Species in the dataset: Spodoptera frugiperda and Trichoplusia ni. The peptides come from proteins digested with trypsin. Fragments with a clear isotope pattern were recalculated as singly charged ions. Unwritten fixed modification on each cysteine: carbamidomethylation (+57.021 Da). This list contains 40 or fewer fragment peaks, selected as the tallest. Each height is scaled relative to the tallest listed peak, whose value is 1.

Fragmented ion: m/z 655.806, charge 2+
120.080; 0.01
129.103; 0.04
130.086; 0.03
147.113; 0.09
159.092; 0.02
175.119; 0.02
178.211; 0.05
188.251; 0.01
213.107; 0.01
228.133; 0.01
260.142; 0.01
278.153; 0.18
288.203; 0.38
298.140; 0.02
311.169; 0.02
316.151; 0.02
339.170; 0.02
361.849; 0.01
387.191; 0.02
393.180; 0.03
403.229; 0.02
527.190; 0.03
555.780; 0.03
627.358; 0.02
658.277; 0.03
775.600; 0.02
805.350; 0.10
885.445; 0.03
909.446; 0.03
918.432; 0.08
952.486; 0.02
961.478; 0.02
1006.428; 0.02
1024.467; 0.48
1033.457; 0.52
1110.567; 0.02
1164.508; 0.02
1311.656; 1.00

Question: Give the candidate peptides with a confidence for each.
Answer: DRQEEFIDMK, 99%

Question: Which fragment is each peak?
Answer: b8 1033.457; y2 278.153; b6 805.350; y1 147.113; b7 918.432; y1-H2O 129.103; y3 393.180; y1-NH3 130.086; b5 658.277; b9 1164.508; y2-H2O 260.142; imm. F 120.080

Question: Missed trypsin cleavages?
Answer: 1, on the C-terminal side of R2.

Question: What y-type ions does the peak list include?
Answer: y1, y2 and y3.